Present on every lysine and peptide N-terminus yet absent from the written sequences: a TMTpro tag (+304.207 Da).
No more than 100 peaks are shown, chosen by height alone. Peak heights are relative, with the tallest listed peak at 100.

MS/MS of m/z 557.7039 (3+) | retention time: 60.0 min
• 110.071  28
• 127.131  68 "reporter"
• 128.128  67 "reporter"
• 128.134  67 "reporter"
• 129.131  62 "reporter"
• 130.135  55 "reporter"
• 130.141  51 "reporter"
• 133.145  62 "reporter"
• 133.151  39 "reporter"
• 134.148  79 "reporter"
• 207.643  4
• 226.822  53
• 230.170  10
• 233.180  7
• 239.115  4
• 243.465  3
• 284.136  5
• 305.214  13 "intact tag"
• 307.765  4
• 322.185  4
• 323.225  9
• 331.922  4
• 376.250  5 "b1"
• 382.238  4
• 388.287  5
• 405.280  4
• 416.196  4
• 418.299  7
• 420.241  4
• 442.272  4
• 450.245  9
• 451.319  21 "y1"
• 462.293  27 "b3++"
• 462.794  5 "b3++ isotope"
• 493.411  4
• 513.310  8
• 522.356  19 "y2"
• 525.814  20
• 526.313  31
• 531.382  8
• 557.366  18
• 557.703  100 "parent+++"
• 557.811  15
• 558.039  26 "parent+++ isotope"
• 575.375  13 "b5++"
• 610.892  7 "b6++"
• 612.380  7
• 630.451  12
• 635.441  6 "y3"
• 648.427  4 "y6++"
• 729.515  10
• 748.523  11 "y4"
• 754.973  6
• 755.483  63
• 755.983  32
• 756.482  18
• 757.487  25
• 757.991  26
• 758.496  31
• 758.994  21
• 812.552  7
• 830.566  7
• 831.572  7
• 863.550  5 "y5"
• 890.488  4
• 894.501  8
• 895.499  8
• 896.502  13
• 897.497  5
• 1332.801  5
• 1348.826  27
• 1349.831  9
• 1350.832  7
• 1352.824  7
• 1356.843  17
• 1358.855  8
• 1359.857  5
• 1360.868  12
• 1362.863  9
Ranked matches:
* AKDLLAK	99%
PTMs: only the fixed ones
Precursor error: -0.8 ppm
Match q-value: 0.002
From protein: Regulator protein pilR (pilR, Q6MMW0)
Position in protein: 38-44
Species: Bdellovibrio bacteriovorus
Neutral mass: 1670.090 Da
Residues whose order the peaks leave open: none

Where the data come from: Sample source (organism): Bdellovibrio bacteriovorus HD100. Experimental condition: strain: HD100 and K-12 MG1655; material: cell pellet; genotype: wild type; medium: Ca/HEPES buffer. enzyme=trypsin. The spectra were recorded on Orbitrap Fusion Lumos.